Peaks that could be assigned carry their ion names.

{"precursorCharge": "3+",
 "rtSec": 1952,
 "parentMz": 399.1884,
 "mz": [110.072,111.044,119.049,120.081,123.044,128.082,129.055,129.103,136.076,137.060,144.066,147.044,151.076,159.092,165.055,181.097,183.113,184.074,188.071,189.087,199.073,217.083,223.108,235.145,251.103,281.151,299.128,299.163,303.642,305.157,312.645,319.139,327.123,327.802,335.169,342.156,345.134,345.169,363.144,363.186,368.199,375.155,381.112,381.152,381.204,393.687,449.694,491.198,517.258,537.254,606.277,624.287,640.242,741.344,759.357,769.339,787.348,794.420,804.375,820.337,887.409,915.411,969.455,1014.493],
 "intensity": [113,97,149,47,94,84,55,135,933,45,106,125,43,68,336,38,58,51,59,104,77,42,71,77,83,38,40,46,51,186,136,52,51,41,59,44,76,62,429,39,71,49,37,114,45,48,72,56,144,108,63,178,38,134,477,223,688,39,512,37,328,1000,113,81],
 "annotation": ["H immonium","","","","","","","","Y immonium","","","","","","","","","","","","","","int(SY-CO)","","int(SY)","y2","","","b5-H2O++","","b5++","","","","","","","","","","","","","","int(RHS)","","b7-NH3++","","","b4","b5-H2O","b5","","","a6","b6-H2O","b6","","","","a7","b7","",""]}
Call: NERHSYQVY (firm)
Bonds covered: 4 of 8 | Protein's organism: Homo sapiens

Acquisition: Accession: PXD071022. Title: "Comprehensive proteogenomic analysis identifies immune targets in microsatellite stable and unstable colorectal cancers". Organism(s): Homo sapiens. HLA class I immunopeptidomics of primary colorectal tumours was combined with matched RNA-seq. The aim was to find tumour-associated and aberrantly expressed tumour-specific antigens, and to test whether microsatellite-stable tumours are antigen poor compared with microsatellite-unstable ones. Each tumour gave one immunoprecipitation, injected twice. Recorded for this sample: material: primary tumor tissue (large intestine); clinical group: colorectal adenocarcinoma; extract: HLA class I peptides (W6/32 immunoprecipitation). Digestion enzyme: none used. MS instrument: Orbitrap Ascend.